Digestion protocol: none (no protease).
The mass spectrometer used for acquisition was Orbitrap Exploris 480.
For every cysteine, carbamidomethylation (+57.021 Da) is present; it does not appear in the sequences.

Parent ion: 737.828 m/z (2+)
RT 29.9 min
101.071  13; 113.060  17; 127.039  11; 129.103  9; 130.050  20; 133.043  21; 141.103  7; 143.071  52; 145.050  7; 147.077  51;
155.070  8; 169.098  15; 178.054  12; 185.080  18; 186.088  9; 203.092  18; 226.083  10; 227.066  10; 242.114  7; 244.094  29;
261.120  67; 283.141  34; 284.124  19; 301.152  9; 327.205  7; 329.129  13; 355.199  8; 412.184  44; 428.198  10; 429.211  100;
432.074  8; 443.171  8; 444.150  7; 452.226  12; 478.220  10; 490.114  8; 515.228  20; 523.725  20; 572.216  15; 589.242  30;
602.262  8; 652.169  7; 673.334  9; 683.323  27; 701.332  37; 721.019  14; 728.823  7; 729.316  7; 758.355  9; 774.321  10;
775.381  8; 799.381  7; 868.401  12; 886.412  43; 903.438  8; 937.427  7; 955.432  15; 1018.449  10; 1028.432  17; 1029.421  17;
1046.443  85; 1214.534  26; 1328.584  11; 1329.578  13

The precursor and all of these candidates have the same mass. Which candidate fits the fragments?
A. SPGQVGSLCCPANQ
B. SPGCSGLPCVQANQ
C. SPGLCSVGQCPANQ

Candidate C: SPGLCSVGQCPANQ.

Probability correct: 99%
Peak annotations:
imm Q 101.071
y1-NH3 130.050
imm C(cam) 133.043
int(PA-CO) 141.103
y1 147.077
int(PA) 169.098
int(GQ) 186.088
b3 242.114
y2-NH3 244.094
y2 261.120
int(PAN) 283.141
a4 327.205
int(CPA) 329.129
b4 355.199
y4-NH3 412.184
int(PGLC) 428.198
y4 429.211
int(GQCP) 443.171
b5 515.228
y5-NH3 572.216
y5 589.242
b6 602.262
a7 673.334
b7-H2O 683.323
b7 701.332
precursor-H2O++ 728.823
precursor-NH3++ 729.316
b8 758.355
y7 774.321
b9-H2O 868.401
b9 886.412
a10 1018.449
b10-H2O 1028.432
b10-NH3 1029.421
b10 1046.443
b12 1214.534
b13 1328.584
b13 isotope 1329.578